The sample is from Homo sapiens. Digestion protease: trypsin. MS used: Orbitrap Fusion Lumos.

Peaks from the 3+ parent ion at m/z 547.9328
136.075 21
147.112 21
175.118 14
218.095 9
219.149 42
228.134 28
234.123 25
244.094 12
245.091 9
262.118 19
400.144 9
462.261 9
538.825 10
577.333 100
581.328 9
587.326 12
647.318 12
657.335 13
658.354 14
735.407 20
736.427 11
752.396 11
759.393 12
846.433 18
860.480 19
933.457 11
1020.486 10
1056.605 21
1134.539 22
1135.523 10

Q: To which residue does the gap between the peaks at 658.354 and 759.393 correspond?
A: Delta = 101.039; match: threonine (T) (residue mass 101.048).

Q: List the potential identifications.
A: VFNFNSSSTSHSSLK, 0.99

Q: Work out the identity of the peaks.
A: y1 147.112 | y6 658.354 | y7 759.393 | y8 846.433 | y9 933.457 | y10 1020.486 | y11 1134.539 | a2 219.149

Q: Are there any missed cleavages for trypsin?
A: It has none.

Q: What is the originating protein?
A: Beta/gamma crystallin domain-containing protein 1 (CRYBG1, Q9Y4K1), residues 1311 to 1325.

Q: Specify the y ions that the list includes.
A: y1, y6, y7, y8, y9, y10 and y11.